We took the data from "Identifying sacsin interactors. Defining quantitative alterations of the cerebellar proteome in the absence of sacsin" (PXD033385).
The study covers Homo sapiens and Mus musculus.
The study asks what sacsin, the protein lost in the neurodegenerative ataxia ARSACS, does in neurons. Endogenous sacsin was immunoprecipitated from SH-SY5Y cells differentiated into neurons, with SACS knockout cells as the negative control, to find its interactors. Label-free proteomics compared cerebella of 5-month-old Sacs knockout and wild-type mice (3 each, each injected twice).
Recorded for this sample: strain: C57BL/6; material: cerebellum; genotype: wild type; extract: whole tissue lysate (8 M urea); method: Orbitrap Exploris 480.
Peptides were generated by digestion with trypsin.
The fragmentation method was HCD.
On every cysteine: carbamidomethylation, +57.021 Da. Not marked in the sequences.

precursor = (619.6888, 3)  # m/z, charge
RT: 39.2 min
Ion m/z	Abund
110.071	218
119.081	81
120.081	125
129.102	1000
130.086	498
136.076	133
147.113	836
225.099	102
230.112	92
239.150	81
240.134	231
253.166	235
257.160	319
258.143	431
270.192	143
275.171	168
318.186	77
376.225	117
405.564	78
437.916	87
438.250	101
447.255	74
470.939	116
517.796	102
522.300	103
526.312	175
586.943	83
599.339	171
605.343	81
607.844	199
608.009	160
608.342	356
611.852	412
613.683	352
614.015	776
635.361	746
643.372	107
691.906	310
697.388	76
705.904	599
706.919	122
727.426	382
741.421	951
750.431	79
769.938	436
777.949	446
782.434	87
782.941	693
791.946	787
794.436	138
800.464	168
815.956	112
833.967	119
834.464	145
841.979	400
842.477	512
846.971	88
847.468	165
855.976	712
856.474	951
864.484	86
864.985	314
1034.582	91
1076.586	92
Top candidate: LRHLDFLRYPVATQK (99%)
Theoretical neutral mass: 1856.0421 Da
Bond coverage: 9 of 14
Precursor neutral mass: 1856.045 Da
Labelled peaks: 147.113 [y1]; 275.171 [y2]; 376.225 [y3]; 447.255 [y4]; 643.372 [y6]; 611.852 [y10^2]; 794.436 [y13^2]; 270.192 [b2]; 635.361 [b5]; 318.186 [b5^2]; 782.434 [b6]; 526.312 [b8^2]; 607.844 [b9^2]; 705.904 [b11^2]; 741.421 [b12^2]; 791.946 [b13^2]; 855.976 [b14^2]; 129.102 [y1-H2O]; 130.086 [y1-NH3]; 257.160 [y2-H2O]; 258.143 [y2-NH3]; 253.166 [b2-NH3]; 1034.582 [b8-NH3]; 517.796 [b8-NH3^2]; 599.339 [b9-NH3^2]; 697.388 [b11-NH3^2]; 782.941 [b13-H2O^2]; 846.971 [b14-H2O^2]; 847.468 [b14-NH3^2]; 613.683 [parent-H2O^3]; 614.015 [parent-NH3^3]; 230.112 [internal TQ]; 110.071 [immonium H]; 120.081 [immonium F]; 136.076 [immonium Y]; 856.474 [b14^2 iso1]